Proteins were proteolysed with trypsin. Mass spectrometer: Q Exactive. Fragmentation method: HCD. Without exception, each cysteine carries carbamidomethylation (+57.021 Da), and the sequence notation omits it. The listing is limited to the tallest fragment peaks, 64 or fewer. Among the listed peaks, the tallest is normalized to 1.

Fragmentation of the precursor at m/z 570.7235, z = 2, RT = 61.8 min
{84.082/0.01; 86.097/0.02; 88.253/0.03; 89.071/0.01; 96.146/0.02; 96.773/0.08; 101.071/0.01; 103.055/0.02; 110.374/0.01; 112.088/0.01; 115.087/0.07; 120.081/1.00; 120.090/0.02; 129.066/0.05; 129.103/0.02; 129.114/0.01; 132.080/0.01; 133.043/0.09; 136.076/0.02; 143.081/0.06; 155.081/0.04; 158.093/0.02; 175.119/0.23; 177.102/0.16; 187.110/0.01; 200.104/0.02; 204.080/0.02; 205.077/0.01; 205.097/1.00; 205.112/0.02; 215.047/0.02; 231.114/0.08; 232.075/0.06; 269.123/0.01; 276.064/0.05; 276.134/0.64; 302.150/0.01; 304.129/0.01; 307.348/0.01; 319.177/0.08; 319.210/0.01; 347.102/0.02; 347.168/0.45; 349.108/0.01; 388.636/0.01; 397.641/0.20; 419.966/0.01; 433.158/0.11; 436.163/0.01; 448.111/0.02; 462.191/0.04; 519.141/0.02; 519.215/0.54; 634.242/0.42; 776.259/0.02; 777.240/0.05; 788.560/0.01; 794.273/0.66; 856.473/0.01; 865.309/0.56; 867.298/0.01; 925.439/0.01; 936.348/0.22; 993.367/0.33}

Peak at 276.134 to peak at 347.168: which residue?
Peak-to-peak difference 71.034; matches alanine (A), residue mass 71.037.

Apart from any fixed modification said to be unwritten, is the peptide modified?
No, nothing to report.

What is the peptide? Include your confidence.
FGAACDGDGDR
Probability correct: 99%
Other candidates: none

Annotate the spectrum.
101.071 int. GA-CO | 112.088 immonium R-NH3 | 115.087 int. AA-CO | 120.081 immonium F | 129.066 int. GA | 129.114 immonium R | 133.043 immonium C(cam) | 143.081 int. AA | 158.093 y1-NH3 | 175.119 y1 | 177.102 a2 | 200.104 int. GAA | 204.080 int. AC-CO | 205.097 b2 | 232.075 int. AC | 276.064 int. CD | 276.134 b3 | 319.177 a4 | 347.102 int. ACD | 347.168 b4 | 388.636 y7-H2O²⁺ | 397.641 y7²⁺ | 433.158 y8²⁺ | 448.111 int. CDGD | 462.191 y4 | 519.215 y5 | 634.242 y6 | 776.259 b8-H2O | 777.240 y7-NH3 | 794.273 b8 | 865.309 y8 | 936.348 y9 | 993.367 y10

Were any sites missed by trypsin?
The peptide contains none.

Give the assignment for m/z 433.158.
The ion y8²⁺ gives the peak at m/z 433.158; it corresponds to the last 8 residues (ACDGDGDR), charge 2+.